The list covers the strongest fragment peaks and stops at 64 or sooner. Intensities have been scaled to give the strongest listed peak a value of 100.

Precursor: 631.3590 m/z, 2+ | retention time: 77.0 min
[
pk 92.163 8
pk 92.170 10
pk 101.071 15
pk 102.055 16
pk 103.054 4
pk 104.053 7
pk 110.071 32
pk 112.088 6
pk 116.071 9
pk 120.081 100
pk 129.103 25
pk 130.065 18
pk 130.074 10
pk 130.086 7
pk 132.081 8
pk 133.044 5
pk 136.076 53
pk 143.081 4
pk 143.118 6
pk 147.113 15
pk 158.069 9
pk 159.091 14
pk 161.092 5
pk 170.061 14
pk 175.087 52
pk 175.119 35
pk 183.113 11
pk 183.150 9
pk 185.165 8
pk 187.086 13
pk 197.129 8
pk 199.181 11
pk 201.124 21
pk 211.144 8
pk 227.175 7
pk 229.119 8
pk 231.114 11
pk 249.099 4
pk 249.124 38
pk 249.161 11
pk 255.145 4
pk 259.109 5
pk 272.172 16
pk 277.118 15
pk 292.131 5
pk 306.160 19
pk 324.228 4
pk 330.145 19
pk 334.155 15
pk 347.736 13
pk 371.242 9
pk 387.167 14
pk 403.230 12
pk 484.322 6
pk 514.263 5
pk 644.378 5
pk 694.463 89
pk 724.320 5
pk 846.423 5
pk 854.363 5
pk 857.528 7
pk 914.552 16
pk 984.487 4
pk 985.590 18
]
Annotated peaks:
y1: 175.119
y2: 272.172
y3: 371.242
y4: 484.322
y6: 694.463
y6²⁺: 347.736
y7: 857.528
y8: 914.552
y9: 985.590
b2: 277.118
y2-NH3: 255.145
b2-H2O: 259.109
b3-H2O: 330.145
b4-H2O: 387.167
a1: 102.055
a2: 249.124
PL-CO internal: 183.150
VP internal: 197.129
LL-CO internal: 199.181
PL internal: 211.144
LL internal: 227.175
AGY internal: 292.131
PLL internal: 324.228
imm(R-NH3): 112.088
imm(F): 120.081
imm(Y): 136.076
Top candidate: EFAGYPLLVPR
Match confidence: 99%
Calculated mass: 1260.6867 Da; Error: +13.3 ppm; Bonds covered: 8 of 10; From protein: Protein phosphatase 1 regulatory subunit 29 (Elfn2, Q68FM6); Protein positions: 220-230; Order taken from the database: E1-F2, P6-L7

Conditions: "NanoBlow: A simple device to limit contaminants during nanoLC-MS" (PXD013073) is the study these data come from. Sample organism: Mus musculus. Experimental condition: material: brain tryptic digest; dose: 100 ng peptide injected. Protease for the digest: trypsin. Precursors were fragmented using HCD; instrument: Q Exactive.